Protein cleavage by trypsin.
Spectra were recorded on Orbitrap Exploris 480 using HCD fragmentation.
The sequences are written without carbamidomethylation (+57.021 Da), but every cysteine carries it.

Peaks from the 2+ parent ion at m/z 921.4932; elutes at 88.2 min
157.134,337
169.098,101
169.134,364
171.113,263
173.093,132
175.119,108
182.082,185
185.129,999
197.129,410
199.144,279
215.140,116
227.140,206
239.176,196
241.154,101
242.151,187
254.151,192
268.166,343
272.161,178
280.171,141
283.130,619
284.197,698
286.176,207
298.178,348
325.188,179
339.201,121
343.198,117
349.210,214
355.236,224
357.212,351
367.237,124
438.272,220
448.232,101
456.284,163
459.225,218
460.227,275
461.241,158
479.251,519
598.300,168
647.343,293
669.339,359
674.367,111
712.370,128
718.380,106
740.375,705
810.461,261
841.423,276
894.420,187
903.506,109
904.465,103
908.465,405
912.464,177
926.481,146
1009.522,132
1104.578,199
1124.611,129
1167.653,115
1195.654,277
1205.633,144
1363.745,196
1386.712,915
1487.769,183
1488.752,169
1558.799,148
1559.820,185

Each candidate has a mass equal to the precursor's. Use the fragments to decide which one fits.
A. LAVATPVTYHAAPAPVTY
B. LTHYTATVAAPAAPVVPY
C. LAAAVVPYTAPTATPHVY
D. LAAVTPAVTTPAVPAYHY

Choice A (LAVATPVTYHAAPAPVTY).

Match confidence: secure
Peak identities: b2 185.129; y13 1386.712; b3 284.197; y2 283.130; y4 479.251; internal PV 197.129; y9-18 908.465; internal PV-28 169.134; internal PVTYHA 669.339; internal TPV 298.178; internal APV 268.166; a2 157.134; y6 647.343; b12 1195.654; internal AV 171.113; b4 355.236; b5-18 438.272; b14 1363.745; internal VAT-18 254.151; internal AVA 242.151; y1 182.082; y14 1487.769; internal VAT 272.161; internal PVTYH 598.300; b5 456.284; y4-18 461.241; y15 1558.799; y9 926.481; internal AT 173.093; b11 1124.611; internal AVAT 343.198; a12 1167.653; y7 718.380; internal AP 169.098